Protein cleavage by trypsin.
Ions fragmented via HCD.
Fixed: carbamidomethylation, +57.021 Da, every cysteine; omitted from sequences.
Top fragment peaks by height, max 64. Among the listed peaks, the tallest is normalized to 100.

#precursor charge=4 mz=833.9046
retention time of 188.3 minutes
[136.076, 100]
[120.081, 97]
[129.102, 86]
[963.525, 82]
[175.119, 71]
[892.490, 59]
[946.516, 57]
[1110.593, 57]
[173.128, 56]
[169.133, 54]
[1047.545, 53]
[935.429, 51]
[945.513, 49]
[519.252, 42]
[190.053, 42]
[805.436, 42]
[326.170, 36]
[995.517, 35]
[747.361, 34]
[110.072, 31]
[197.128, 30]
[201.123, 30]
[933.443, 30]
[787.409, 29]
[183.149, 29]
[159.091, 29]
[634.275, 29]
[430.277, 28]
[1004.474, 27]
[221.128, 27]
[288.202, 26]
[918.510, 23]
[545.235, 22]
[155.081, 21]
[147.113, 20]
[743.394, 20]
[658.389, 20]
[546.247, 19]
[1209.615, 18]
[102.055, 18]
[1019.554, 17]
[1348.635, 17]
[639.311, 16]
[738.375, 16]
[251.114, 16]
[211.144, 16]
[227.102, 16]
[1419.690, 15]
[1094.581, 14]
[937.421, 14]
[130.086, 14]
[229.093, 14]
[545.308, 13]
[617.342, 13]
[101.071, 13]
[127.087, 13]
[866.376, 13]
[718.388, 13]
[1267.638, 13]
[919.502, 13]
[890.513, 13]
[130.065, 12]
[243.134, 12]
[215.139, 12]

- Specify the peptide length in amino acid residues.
  Peptide length = 29 residues.

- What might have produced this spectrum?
  AREIFTSLEYGPVPESHACALAWLDTQDR - almost certain

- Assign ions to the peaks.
  immonium Q at 101.07, immonium E at 102.06, immonium H at 110.07, immonium F at 120.08, immonium Y at 136.08, immonium W at 159.09, y1 at 175.12, internal VPE at 326.17, y4 at 519.25, b5 at 617.34, y5 at 634.28, b6 at 718.39, y6 at 747.36, b7-H2O at 787.41, b7 at 805.44, a8 at 890.51, b8 at 918.51, y7 at 933.44, y16 2+ at 935.43, y8 at 1004.47, a9 at 1019.55, b9 at 1047.55, b11 at 1267.64, y11 at 1348.64, y12 at 1419.69

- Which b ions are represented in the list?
  b5, b6, b7, b8, b9 and b11.

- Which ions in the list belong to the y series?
  y1, y4, y5, y6, y7, y8, y11, y12 and y16.